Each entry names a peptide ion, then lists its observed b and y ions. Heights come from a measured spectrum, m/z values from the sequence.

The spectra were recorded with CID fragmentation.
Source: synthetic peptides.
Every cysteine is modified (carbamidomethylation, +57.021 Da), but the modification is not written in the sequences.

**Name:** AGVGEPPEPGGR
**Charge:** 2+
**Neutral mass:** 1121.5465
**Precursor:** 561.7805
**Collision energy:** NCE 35
# M/Z | Height | Annotation
228.134 | 300 | b3
285.156 | 200 | b4
355.185 | 1700 | y7++
386.215 | 2300 | y4
414.198 | 3401 | b5
448.217 | 100 | y9++
497.751 | 400 | y10++
511.251 | 200 | b6
526.262 | 100 | y11++
612.310 | 400 | y6
709.363 | 9999 | y7
737.346 | 1100 | b8
838.405 | 300 | y8
895.427 | 700 | y9
$$$$

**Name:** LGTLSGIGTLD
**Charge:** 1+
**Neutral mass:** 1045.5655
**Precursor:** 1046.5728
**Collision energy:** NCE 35
# M/Z | Height | Annotation
518.282 | 1600 | y5
529.298 | 1999 | b6
575.304 | 4399 | y6
642.382 | 5600 | b7
662.336 | 4799 | y7
699.404 | 1600 | b8
775.420 | 1999 | y8
800.451 | 4799 | b9
876.467 | 1200 | y9
913.535 | 9999 | b10
$$$$

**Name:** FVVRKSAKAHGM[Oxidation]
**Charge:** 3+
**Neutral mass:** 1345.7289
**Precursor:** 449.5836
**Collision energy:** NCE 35
# M/Z | Height | Annotation
166.053 | 526 | y1
216.089 | 526 | y4++
223.075 | 1053 | y2
247.144 | 1053 | b2
315.708 | 1053 | b5++
359.224 | 1842 | b6++
360.134 | 526 | y3
394.742 | 1053 | b7++
431.171 | 1578 | y4
458.790 | 789 | b8++
501.269 | 789 | y9++
502.314 | 263 | b4
550.803 | 9999 | y10++
559.266 | 1053 | y5
562.838 | 5000 | b10++
591.349 | 3947 | b11++
600.338 | 4736 | y11++
630.303 | 2368 | y6
717.335 | 789 | y7
$$$$

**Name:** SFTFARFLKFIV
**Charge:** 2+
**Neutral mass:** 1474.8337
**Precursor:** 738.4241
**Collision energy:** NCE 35
# M/Z | Height | Annotation
231.170 | 200 | y2
235.108 | 200 | b2
336.155 | 200 | b3
378.239 | 200 | y3
497.316 | 200 | y8++
506.334 | 1000 | y4
549.808 | 700 | b9++
554.261 | 300 | b5
570.850 | 200 | y9++
619.418 | 100 | y5
621.374 | 800 | y10++
623.343 | 9999 | b10++
679.885 | 7099 | b11++
694.908 | 200 | y11++
710.362 | 800 | b6
766.486 | 100 | y6
857.430 | 600 | b7
922.587 | 300 | y7
970.515 | 6000 | b8
993.624 | 300 | y8
1098.609 | 3601 | b9
1140.693 | 200 | y9
1241.740 | 200 | y10
1245.678 | 500 | b10
$$$$

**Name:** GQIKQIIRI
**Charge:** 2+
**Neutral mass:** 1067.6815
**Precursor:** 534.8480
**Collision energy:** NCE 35
# M/Z | Height | Annotation
186.087 | 3332 | b2
288.203 | 1904 | y2
299.171 | 1548 | b3
385.766 | 2142 | y6++
401.287 | 2024 | y3
427.266 | 238 | b4
442.308 | 3808 | y7++
469.301 | 4760 | b8++
506.337 | 238 | y8++
514.371 | 3452 | y4
555.325 | 952 | b5
642.430 | 9999 | y5
668.409 | 833 | b6
770.525 | 6069 | y6
781.493 | 1071 | b7
883.609 | 2262 | y7
$$$$